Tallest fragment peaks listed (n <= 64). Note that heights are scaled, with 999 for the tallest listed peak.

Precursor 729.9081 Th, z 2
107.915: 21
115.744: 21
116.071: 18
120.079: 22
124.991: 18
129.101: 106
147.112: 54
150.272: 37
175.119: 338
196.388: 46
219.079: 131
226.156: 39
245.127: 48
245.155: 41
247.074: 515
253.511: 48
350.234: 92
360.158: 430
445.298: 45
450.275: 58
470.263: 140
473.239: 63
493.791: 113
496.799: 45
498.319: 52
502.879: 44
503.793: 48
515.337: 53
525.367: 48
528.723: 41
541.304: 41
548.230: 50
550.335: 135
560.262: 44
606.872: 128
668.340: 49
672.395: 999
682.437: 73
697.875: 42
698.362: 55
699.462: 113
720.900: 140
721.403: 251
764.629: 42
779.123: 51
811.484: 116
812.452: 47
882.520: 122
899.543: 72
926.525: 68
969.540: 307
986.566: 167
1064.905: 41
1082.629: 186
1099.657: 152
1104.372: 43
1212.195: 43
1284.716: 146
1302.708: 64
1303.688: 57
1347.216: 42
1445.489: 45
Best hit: DMILSAEALALRR
Probability correct: 0.99
Elemental formula: C62H111N19O19S; Bond coverage: 8 of 12; Neutral mass: 1457.802 Da
Peak assignments: {"175.119": "y1", "219.079": "a2", "247.074": "b2", "350.234": "y6 2+", "360.158": "b3", "450.275": "y8 2+", "473.239": "b4", "493.791": "y9 2+", "498.319": "y4-NH3", "515.337": "y4", "550.335": "y10 2+", "606.872": "y11 2+", "672.395": "y12 2+", "682.437": "y6-NH3", "699.462": "y6", "720.900": "precursor-H2O 2+", "721.403": "precursor-NH3 2+", "811.484": "y7-NH3", "882.520": "y8-NH3", "899.543": "y8", "969.540": "y9-NH3", "986.566": "y9", "1082.629": "y10-NH3", "1099.657": "y10", "1284.716": "b12"}

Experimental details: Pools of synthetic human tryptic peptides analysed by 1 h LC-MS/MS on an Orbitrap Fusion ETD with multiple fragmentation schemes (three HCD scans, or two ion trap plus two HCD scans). Recorded for this sample: run type: standard. Spectra were acquired by HCD fragmentation. No biological sample was used; the peptides were synthesised.